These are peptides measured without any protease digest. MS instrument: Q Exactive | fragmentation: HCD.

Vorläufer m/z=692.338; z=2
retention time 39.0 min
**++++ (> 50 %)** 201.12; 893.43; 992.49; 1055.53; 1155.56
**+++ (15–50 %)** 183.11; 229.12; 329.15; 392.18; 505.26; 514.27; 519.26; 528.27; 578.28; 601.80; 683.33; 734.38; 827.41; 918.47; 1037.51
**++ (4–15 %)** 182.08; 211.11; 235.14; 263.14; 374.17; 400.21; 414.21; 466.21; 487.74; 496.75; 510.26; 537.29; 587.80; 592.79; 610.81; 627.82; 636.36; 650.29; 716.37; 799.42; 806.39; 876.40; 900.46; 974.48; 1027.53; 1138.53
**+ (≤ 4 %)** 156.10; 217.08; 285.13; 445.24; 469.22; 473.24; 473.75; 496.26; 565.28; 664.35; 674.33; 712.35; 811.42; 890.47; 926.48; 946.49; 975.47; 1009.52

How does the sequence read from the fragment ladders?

A precursor at m/z 692.338 with charge 2+ means a neutral mass of 1382.661 Da.

Take water plus a proton (19.018) as the start and read the y series from the C-terminus:
y1 182.08: +163.06 = Y
y2 329.15: +147.07 = F
y3 466.21: +137.06 = H
y5 650.29: +184.08 = maybe P + S; order not shown
y6 806.39: +156.10 = R
y7 893.43: +87.04 = S
y8 992.49: +99.06 = V
y9 1155.56: +163.07 = Y
Taking the last y ion from MH+ leaves 228.11 = maybe D + L/I, or E + V, or M + P; order not shown

With a proton (1.007) as the starting point, the b ladder from the N-terminus reads:
b2 229.12: +228.11 = maybe D + L/I, or E + V, or M + P; order not shown
b3 392.18: +163.06 = Y
b5 578.28: +186.10 = maybe S + V; order not shown
b6 734.38: +156.10 = R
b8 918.47: +184.09 = maybe P + S; order not shown
b9 1055.53: +137.06 = H
Between the last b ion and the whole peptide (MH+ - H2O): 310.13 = maybe F + Y; order not shown

That gives <228.11>YVSR<184.09>HFY; these steps do not settle the rest.

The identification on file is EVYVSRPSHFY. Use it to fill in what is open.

EV accounts for the 228.11 gap (calc. 228.111).
PS accounts for the 184.09 gap (calc. 184.085).
Total: 1382.662 Da calculated, 1382.661 Da from the precursor.

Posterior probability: 99%
Annotated peaks: 182.08 y1, 201.12 a2, 211.11 b2-H2O, 229.12 b2, 235.14 int(VY-CO), 263.14 int(VY), 285.13 int(HF), 329.15 y2, 374.17 b3-H2O, 392.18 b3, 466.21 y3, 469.22 int(PSHF), 473.24 b4-H2O, 487.74 y8-H2O^2, 496.75 y8^2, 519.26 b9-H2O^2, 528.27 b9^2, 578.28 b5, 592.79 b10-H2O^2, 601.80 b10^2, 627.82 y10^2, 650.29 y5, 683.33 parent-H2O^2, 716.37 b6-H2O, 734.38 b6, 806.39 y6, 876.40 y7-NH3, 890.47 a8, 893.43 y7, 900.46 b8-H2O, 918.47 b8, 974.48 y8-H2O, 975.47 y8-NH3, 992.49 y8, 1027.53 a9, 1037.51 b9-H2O, 1055.53 b9, 1138.53 y9-NH3, 1155.56 y9